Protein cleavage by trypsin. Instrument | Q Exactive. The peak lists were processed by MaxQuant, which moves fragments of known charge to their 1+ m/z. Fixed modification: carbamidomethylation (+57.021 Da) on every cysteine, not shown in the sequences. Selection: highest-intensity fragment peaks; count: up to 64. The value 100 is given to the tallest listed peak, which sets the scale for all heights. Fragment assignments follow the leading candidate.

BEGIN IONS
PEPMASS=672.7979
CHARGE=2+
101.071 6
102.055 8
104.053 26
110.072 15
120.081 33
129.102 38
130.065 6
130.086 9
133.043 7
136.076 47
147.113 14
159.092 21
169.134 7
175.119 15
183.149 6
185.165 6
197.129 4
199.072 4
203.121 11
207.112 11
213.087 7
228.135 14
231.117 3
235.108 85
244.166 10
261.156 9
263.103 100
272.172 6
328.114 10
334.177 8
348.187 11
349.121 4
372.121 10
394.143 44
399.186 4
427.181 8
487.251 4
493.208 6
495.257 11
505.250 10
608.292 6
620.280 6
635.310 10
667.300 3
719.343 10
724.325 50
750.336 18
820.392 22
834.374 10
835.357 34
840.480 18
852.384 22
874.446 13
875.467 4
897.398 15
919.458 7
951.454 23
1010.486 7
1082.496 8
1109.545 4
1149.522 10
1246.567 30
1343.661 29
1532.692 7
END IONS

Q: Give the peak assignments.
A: imm. Q 101.071, imm. M 104.053, imm. F 120.081, y1-H2O 129.102, y1-NH3 130.086, y1 147.113, internal MV-CO 203.121, internal VQ 228.135, internal MV 231.117, a2 235.108, y2 261.156, b2 263.103, y3 348.187, b3 394.143, b4 493.208, y4 495.257, y6 667.300, y7 724.325, y8-H2O 834.374, y8-NH3 835.357, y8 852.384, y9 951.454, y10 1082.496

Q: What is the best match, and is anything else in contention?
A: DFMVQGGDFSNK (99%)

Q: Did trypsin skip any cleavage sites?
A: It has none.

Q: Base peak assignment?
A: The peak at m/z 263.103 is b2: the first 2 residues (DF), charge 1+.